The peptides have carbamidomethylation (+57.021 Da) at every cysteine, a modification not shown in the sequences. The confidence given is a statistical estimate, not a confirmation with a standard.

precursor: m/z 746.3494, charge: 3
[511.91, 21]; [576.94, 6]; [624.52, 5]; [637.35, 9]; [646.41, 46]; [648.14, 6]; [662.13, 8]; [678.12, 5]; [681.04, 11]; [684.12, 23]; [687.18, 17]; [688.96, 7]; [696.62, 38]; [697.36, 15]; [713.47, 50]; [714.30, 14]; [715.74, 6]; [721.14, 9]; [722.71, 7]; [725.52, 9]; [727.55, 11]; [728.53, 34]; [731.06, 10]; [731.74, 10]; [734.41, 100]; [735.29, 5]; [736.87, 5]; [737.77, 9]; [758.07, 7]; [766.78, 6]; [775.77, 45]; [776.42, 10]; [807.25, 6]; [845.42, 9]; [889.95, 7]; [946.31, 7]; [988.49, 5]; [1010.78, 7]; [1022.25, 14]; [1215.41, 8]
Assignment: VTTTNAVASTPATPTCEDASSR
Confidence in the match: 60%
Next best: none of these - 40%
Observed mass: 2236.026 Da
Peak annotations:
[511.91, 21] (y(9)^2); [576.94, 6] (?); [624.52, 5] (?); [637.35, 9] (y(12)-H2O^2); [646.41, 46] (y(12)^2); [648.14, 6] (?); [662.13, 8] (?); [678.12, 5] (?); [681.04, 11] (?); [684.12, 23] (?); [687.18, 17] (b(7)); [688.96, 7] (?); [696.62, 38] (y(13)^2); [697.36, 15] (?); [713.47, 50] (?); [714.30, 14] (?); [715.74, 6] (?); [721.14, 9] (?); [722.71, 7] (?); [725.52, 9] (?); [727.55, 11] (?); [728.53, 34] (?); [731.06, 10] (?); [731.74, 10] (y(14)-NH3^2 or y(14)-H2O^2); [734.41, 100] (?); [735.29, 5] (?); [736.87, 5] (?); [737.77, 9] (?); [758.07, 7] (b(8)); [766.78, 6] (y(15)-H2O^2); [775.77, 45] (y(15)^2); [776.42, 10] (?); [807.25, 6] (y(7)-NH3); [845.42, 9] (b(9)); [889.95, 7] (?); [946.31, 7] (b(10)); [988.49, 5] (b(20)^2); [1010.78, 7] (?); [1022.25, 14] (y(9)); [1215.41, 8] (b(13))

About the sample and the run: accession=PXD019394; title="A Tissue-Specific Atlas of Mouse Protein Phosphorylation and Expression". The biological material was derived from Mus musculus. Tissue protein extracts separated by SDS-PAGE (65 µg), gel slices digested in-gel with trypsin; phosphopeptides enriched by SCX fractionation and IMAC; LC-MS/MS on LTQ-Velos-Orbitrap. Sample conditions: run type: fraction series; material: testis; extract: phosphopeptides, SCX-IMAC enrichment; fraction: 6. Proteins were subjected to digestion with trypsin. Fragment ions were generated by CID. MS2 resolution: low (0.5 m/z tolerance).